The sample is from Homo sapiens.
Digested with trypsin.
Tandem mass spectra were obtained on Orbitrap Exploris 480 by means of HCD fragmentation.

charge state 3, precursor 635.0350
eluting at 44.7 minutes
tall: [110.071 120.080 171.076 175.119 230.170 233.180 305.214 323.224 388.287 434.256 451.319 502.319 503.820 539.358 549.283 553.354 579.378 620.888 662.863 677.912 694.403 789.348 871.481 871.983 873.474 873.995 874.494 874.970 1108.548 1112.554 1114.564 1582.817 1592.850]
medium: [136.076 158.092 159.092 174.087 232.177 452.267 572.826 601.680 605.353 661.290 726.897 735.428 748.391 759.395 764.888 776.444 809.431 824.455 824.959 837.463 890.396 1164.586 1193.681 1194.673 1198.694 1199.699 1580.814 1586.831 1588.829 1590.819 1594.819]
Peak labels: 305.214: cleaved tag | 434.256: b(1) | 451.319: y(1) | 549.283: b(2) | 579.378: y(2) | 605.353: b(5)^2+ | 662.863: b(6)^2+ | 677.912: y(6)^2+ | 694.403: y(3) | 726.897: b(7)^2+ | 735.428: y(7)^2+ | 809.431: y(4)
Candidate peptides: {"[TMTpro]-EDLK[TMTpro]DDQK[TMTpro]": "99%"}
Calculated mass: 1902.0880 Da | Precursor error: -2.5 ppm | Cleavages seen: 6 of 7 | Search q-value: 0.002 | Protein's organism: Homo sapiens | Order taken from the database: L3-K4